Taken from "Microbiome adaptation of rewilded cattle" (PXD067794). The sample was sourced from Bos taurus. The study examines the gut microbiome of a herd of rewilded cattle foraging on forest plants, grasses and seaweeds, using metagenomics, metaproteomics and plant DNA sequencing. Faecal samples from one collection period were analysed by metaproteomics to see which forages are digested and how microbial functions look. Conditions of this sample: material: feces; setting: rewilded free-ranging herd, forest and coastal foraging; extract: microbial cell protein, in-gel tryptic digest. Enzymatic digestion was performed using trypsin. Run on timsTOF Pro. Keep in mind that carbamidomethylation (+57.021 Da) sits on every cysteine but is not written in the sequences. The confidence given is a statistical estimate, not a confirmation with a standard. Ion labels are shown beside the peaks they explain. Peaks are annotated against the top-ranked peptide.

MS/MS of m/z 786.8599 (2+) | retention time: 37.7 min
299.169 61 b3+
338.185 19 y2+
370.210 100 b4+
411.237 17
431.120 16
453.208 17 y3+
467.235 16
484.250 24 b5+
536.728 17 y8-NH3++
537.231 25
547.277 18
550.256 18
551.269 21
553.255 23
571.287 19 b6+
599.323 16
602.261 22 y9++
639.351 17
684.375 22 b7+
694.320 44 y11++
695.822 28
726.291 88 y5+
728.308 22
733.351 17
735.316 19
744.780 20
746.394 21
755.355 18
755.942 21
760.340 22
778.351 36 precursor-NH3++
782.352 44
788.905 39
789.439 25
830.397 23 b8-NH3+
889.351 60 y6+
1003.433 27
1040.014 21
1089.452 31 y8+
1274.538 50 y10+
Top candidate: NALANSLYCP[Oxidation]DYR (confidence 75%) or something else (confidence 25%)
Observed mass: 1571.705 Da